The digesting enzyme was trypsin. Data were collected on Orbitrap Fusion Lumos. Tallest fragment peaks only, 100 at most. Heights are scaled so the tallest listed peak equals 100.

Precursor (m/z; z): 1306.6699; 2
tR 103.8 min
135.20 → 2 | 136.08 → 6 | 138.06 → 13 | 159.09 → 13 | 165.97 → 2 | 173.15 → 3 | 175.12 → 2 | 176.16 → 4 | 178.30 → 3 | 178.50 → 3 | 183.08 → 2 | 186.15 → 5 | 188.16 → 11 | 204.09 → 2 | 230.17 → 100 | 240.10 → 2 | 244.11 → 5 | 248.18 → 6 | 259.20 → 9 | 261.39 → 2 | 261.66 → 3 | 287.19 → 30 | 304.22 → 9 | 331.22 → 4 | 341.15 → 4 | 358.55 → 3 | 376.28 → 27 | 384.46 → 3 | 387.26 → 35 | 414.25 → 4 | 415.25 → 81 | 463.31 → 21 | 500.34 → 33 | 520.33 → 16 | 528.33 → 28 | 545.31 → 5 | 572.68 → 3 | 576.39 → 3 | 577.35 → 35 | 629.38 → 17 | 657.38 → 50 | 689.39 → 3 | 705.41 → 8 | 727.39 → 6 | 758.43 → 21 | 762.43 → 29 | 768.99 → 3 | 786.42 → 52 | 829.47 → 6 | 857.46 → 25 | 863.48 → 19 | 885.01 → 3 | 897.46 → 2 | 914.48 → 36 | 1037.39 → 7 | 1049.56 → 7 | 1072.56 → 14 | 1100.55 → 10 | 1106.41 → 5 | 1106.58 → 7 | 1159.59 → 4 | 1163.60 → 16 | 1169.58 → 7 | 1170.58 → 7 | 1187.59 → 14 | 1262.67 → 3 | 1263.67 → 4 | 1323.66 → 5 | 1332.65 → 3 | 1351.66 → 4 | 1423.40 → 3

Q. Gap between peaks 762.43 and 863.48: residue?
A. The separation is 101.05, consistent with threonine (T) at residue mass 101.05.

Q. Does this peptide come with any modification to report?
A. Yes, it is modified: a TMT 6/10/11-plex tag on the N-terminus and a TMT 6/10/11-plex tag on K21.

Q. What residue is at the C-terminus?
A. Lysine (K)

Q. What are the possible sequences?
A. [TMT6plex]-GQIEEAGWSYVGGWTGQGGSK[TMT6plex] (0.99)

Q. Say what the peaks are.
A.
376.28	y1
463.31	y2
520.33	y3
577.35	y4
705.41	y5
762.43	y6
863.48	y7
1049.56	y8
1106.58	y9
1163.60	y10
1262.67	y11
287.19	b1
415.25	b2
528.33	b3
657.38	b4
786.42	b5
857.46	b6
914.48	b7
1100.55	b8
1187.59	b9
897.46	b7-17
1169.58	b9-18
1332.65	b10-18
259.20	a1
387.26	a2
500.34	a3
629.38	a4
758.43	a5
829.47	a6
1072.56	a8
1159.59	a9
244.11	int GW
136.08	Y immonium
159.09	W immonium
230.17	tag ion
1170.58	b9-18 M+1
1263.67	y11 M+1

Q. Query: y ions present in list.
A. y1, y2, y3, y4, y5, y6, y7, y8, y9, y10 and y11.

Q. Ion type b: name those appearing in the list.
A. b1, b2, b3, b4, b5, b6, b7, b8 and b9.

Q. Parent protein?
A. ATP-dependent 6-phosphofructokinase, muscle type (Pfkm, P47857), residues 446 to 466.